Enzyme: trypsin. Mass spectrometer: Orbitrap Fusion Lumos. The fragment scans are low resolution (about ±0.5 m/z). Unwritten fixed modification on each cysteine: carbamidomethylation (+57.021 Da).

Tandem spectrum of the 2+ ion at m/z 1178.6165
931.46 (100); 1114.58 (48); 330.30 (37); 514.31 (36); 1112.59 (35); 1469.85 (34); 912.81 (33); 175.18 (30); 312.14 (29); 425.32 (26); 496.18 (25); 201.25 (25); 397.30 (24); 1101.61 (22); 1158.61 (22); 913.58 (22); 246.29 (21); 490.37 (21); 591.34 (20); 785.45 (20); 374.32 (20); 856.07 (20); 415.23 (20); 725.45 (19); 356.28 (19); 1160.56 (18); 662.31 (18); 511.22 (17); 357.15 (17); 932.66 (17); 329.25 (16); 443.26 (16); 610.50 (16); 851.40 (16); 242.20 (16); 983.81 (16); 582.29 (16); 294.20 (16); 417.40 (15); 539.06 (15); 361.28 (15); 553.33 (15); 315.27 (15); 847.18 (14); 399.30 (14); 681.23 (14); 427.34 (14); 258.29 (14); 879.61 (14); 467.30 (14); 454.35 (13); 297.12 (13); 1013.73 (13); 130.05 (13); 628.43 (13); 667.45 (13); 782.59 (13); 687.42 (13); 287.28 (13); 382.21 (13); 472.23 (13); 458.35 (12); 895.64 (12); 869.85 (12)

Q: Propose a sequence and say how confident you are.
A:
#1 EVTLAGGATSPLTGGLPATATEDVK (secure)

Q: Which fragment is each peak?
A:
y2	246.29
y3	361.28
y4	490.37
y5	591.34
y6	662.31
y9	931.46
y11	1101.61
y12	1158.61
y15	1469.85
y24 2+	1114.58
b3	330.30
b4	443.26
b5	514.31
b7	628.43
y4-H2O	472.23
b3-H2O	312.14
b4-H2O	425.32
b6-H2O	553.33
a2	201.25
a4	415.23

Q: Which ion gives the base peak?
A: It is y9 at m/z 931.46: the last 9 residues (PATATEDVK), charge 1+.